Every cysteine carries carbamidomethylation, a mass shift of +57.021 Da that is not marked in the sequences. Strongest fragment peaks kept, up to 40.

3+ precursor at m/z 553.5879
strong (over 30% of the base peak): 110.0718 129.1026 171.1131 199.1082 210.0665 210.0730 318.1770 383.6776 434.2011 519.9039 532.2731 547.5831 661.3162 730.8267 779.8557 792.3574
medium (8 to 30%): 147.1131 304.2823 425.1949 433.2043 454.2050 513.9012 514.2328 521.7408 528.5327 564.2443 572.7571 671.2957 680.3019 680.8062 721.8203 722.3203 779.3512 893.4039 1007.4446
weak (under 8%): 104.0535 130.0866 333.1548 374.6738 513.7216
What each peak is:
104.05 → imm M
110.07 → imm H
129.10 → y1-H2O
130.09 → y1-NH3
147.11 → y1
171.11 → a2
199.11 → b2
318.18 → y3
374.67 → b7-H2O++
383.68 → b7++
425.19 → b8-H2O++
433.20 → y4
434.20 → b8++
454.21 → internal TSQH
519.90 → y14+++
532.27 → y5
547.58 → p-H2O+++
564.24 → b10++
572.76 → y10++
661.32 → y6
671.30 → b12++
680.30 → y12++
680.81 → y12++ 13C
721.82 → y13-H2O++
722.32 → y13-H2O++ 13C
730.83 → y13++
779.35 → y14++
779.86 → y14++ 13C
792.36 → y7
893.40 → y8
1007.44 → y9
Matches:
1) TPTSQHNTMEVDGNK - 99%
Mods: none
Elemental formula: C66H107N21O27S
Precursor error: +3.2 ppm
Species: Homo sapiens
Precursor neutral mass: 1657.742 Da

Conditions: Sample organism: Homo sapiens. The sample: strain: U2OS; material: cells; method: Q Exactive HF; fraction: F1. Cleavage enzyme: trypsin. Fragmentation was done with HCD.